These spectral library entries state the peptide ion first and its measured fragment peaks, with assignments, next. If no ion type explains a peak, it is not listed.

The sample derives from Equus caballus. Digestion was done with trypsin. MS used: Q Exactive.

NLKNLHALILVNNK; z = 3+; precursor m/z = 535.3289
110.072:78 imm H
129.103:100 y1-H2O
130.087:12 y1-NH3
147.113:15 y1
157.134:11 AL-CO internal
185.128:8 AL internal
185.165:11 LV-CO internal
199.181:11 LI-CO internal
200.140:67 a2
209.103:7 HA internal
213.160:8 LV internal
214.118:8 VN internal
227.176:16 LI internal
228.134:16 b2
244.130:14 y2-NH3
261.156:21 y2
298.213:8 ALI internal
322.187:7 LHA internal
356.229:6 b3
358.173:16 y3-NH3
375.199:27 y3
387.717:6 b7-NH3^2
444.259:8 b8-NH3^2
474.268:21 y4
493.288:7 KNLH internal
583.358:11 b5
587.351:21 y5
692.421:25 a6
700.435:10 y6
720.415:27 b6
791.452:32 b7
813.517:8 y7
904.537:11 b8
1017.620:9 b9
Confidence in the match: near certain, 99%